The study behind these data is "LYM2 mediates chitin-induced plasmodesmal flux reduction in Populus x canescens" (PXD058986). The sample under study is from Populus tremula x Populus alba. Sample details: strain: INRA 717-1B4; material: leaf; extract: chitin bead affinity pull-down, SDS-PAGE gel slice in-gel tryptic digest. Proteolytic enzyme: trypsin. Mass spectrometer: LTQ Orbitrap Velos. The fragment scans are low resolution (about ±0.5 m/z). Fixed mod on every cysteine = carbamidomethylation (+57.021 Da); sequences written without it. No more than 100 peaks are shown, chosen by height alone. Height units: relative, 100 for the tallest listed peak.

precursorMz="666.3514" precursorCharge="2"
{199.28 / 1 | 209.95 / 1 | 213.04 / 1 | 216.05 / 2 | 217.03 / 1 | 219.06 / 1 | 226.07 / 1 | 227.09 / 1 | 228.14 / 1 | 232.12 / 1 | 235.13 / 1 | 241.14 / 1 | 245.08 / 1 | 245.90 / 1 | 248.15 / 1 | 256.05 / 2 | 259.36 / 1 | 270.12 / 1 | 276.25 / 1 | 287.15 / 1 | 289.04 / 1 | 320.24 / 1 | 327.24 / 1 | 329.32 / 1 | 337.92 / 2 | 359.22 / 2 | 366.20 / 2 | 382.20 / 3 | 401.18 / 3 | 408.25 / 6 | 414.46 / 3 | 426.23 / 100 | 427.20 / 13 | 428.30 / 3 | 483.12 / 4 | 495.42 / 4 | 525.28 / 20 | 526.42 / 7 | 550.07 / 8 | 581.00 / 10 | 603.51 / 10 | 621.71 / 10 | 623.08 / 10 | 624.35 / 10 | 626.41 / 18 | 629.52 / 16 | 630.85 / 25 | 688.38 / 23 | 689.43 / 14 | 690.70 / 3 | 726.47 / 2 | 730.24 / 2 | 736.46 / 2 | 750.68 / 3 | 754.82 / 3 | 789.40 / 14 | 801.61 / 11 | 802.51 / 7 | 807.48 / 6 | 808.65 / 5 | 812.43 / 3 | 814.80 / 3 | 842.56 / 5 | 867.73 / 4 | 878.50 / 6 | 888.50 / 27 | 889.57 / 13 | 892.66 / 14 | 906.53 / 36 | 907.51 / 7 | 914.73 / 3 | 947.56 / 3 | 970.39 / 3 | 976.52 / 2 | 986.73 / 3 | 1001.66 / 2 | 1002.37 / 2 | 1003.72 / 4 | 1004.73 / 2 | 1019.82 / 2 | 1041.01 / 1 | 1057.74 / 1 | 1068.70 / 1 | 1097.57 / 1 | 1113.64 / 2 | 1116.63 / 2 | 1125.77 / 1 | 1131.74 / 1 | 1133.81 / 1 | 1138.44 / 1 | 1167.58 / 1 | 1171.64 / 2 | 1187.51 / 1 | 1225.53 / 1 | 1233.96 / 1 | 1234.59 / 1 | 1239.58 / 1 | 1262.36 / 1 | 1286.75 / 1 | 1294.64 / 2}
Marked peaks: 426.23 y(4), 525.28 y(5), 688.38 y(6), 801.61 y(7), 623.08 y(12)²⁺, 807.48 b(8), 906.53 b(9), 408.25 y(4)-H2O, 626.41 b(7)-H2O, 789.40 b(8)-H2O, 888.50 b(9)-H2O, 878.50 a(9), 427.20 y(4) iso1, 526.42 y(5) iso1, 802.51 y(7) iso1, 889.57 b(9)-H2O iso1, 907.51 b(9) iso1
Matches: {"SEGGSILYVPPGR": "weak, 50%", "SEGGSLLYVPPGR": "weak, 50%"}
These differ only by I and L, which have the same mass.
Precursor neutral mass: 1330.688 Da